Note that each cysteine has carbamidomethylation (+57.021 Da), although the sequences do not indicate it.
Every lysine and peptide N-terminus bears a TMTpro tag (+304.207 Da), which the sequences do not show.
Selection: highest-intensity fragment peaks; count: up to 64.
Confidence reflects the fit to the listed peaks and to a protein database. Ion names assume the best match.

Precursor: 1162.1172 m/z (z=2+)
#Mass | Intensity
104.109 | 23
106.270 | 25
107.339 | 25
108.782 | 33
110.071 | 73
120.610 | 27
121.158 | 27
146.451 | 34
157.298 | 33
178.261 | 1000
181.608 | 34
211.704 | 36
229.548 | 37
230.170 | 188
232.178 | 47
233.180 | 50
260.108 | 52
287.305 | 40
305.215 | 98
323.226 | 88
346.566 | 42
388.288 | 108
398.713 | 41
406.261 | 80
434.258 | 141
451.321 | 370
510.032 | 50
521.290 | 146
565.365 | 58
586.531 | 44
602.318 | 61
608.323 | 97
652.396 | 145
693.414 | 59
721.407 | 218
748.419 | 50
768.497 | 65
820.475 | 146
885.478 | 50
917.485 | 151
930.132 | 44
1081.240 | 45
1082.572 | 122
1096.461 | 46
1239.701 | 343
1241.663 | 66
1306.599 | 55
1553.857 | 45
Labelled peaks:
451.321  y1
565.365  y2
652.396  y3
1241.663  y9
434.258  b1
521.290  b2
608.323  b3
721.407  b4
820.475  b5
1082.572  b7
406.261  a1
693.414  a4
305.215  cleaved tag
Call: ESSLVFDSQSSSISNK, probability 99%
Modified residues: only the fixed ones
Precursor error: -0.1 ppm
Bonds covered: 9 of 15
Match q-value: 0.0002
Observed mass: 2322.220 Da

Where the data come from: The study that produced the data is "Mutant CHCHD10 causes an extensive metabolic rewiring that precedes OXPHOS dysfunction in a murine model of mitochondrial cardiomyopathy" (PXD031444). The sample was prepared from Mus musculus. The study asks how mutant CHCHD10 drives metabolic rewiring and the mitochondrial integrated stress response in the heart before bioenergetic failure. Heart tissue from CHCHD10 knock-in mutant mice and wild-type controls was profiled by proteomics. Sample conditions: material: heart. Digestion was done with trypsin. Which instrument and fragmentation? Orbitrap Fusion Lumos and HCD.